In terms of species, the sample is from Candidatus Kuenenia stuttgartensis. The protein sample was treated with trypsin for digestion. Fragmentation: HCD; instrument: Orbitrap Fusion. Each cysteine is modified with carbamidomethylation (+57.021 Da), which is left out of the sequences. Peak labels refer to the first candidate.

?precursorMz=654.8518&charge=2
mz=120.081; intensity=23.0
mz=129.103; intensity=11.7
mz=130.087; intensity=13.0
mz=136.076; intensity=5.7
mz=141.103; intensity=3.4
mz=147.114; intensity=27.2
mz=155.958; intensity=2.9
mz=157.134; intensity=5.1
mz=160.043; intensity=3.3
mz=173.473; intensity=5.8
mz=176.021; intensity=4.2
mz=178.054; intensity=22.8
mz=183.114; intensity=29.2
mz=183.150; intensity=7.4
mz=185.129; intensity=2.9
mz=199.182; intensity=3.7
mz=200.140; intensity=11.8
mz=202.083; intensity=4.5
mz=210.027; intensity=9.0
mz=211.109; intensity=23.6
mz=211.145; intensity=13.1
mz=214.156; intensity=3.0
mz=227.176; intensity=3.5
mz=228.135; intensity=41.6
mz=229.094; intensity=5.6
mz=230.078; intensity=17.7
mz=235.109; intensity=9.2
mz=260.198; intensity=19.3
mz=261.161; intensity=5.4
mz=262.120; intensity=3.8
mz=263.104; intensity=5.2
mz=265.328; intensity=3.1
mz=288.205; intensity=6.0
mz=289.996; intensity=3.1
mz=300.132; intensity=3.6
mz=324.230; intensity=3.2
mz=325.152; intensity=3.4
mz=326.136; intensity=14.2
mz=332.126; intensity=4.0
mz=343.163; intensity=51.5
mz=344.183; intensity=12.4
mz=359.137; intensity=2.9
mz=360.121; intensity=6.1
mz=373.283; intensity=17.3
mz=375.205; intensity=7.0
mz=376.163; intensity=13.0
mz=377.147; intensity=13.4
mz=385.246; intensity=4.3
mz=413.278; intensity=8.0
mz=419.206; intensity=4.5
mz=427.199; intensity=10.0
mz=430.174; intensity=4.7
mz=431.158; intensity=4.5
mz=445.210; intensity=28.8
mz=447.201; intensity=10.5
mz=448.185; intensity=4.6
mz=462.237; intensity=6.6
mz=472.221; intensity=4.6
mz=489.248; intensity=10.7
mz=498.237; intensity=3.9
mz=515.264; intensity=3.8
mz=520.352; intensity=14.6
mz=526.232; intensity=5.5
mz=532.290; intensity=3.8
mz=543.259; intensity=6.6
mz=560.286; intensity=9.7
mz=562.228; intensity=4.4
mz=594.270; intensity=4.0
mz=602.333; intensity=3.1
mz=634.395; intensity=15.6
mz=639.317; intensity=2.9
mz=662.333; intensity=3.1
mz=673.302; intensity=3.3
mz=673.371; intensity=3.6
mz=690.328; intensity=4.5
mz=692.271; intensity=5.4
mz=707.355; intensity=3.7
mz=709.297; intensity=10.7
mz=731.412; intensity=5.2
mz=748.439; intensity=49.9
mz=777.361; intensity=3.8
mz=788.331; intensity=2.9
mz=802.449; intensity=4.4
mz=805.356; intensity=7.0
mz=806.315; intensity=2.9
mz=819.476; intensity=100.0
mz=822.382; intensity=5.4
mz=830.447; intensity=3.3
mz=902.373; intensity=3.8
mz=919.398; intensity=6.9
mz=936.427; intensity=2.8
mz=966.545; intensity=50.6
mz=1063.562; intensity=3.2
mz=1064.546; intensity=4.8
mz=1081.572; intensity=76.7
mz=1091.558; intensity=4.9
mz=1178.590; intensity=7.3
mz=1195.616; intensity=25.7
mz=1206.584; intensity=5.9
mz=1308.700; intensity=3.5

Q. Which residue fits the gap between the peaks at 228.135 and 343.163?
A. Gap: 115.028 | Match: aspartate (D) | Residue mass: 115.027

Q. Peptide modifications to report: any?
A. Modifications to report: none.

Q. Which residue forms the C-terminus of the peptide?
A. Lysine, written K.

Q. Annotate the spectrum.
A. 147.114 = y1 +K | 260.198 = y2 +I | 373.283 = y3 +L | 520.352 = y4 +F | 634.395 = y5 +N | 748.439 = y6 +N | 819.476 = y7 +A | 966.545 = y8 +F | 1081.572 = y9 +D | 1195.616 = y10 +N | 228.135 = b2 +LN | 343.163 = b3 +D | 936.427 = b8 | 129.103 = y1-H2O | 130.087 = y1-NH3 | 731.412 = y6-NH3 | 802.449 = y7-NH3 | 1063.562 = y9-H2O | 1064.546 = y9-NH3 | 532.290 = y9-H2O^2 | 1178.590 = y10-NH3 | 211.109 = b2-NH3 | 325.152 = b3-H2O | 326.136 = b3-NH3 | 472.221 = b4-H2O | 543.259 = b5-H2O | 919.398 = b8-NH3 | 200.140 = a2 | 1308.700 = precursor | 199.182 = internal-LI-CO | 202.083 = internal-ND-CO | 227.176 = internal-LI | 229.094 = internal-NN | 230.078 = internal-ND | 235.109 = internal-DF-CO | 261.161 = internal-FL | 262.120 = internal-NF | 263.104 = internal-DF | 300.132 = internal-ANN | 375.205 = internal-NFL | 376.163 = internal-NNF | 377.147 = internal-NDF | 447.201 = internal-FANN | 448.185 = internal-NDFA | 489.248 = internal-NNFL | 120.081 = F immonium

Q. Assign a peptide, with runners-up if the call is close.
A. LNDFANNFLIK (99%)

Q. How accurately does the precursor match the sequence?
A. Against the calculated m/z of 654.8510, the error is +1.3 ppm.

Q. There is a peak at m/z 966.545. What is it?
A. At m/z 966.545 the ion is y8, which denotes the last 8 residues (FANNFLIK), charge 1+.